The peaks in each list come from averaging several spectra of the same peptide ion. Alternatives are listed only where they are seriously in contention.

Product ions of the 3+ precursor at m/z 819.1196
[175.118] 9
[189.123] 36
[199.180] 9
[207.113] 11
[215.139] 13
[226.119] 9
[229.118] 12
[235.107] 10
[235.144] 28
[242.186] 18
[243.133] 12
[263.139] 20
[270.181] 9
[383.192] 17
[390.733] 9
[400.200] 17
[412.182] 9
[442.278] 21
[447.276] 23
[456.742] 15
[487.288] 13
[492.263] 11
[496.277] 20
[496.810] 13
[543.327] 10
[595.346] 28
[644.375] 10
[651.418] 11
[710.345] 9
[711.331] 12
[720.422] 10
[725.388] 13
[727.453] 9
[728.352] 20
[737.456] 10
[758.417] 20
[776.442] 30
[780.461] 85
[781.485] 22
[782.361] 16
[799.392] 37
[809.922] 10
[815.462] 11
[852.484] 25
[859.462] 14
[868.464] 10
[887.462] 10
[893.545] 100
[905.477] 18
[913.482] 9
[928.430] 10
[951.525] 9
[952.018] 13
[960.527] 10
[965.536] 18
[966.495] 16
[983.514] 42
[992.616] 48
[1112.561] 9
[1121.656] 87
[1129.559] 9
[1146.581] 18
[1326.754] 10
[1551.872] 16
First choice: GVLKPGVELVEPTSGNTGIALAYVA, very likely
Modified residues: none
Protein match: Cysteine synthase A (cysK, P0ABK5)
Protein positions: 57-81
Protein's organism: Escherichia coli
Order not shown by the fragments: G1-L3, K4-V7, P12-G18, I19-A20, L21-Y23, V24-A25
Peak labels:
  189.123 y2
  720.422 y7
  270.181 b3
  651.418 b7
  780.461 b8
  390.733 b8^2
  893.545 b9
  447.276 b9^2
  992.616 b10
  496.810 b10^2
  1121.656 b11
  868.464 b18^2
  960.527 b20^2
  859.462 b18-H2O^2
  951.525 b20-H2O^2
  952.018 b20-NH3^2
  242.186 a3
  207.113 internal AY-CO
  215.139 internal EL-CO
  229.118 internal VE
  235.107 internal AY
  235.144 internal YV-CO
  243.133 internal EL
  263.139 internal YV
  383.192 internal PGVE
  496.277 internal PGVEL
  595.346 internal PGVELV

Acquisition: The sample was prepared from Escherichia coli. Frag. method: HCD.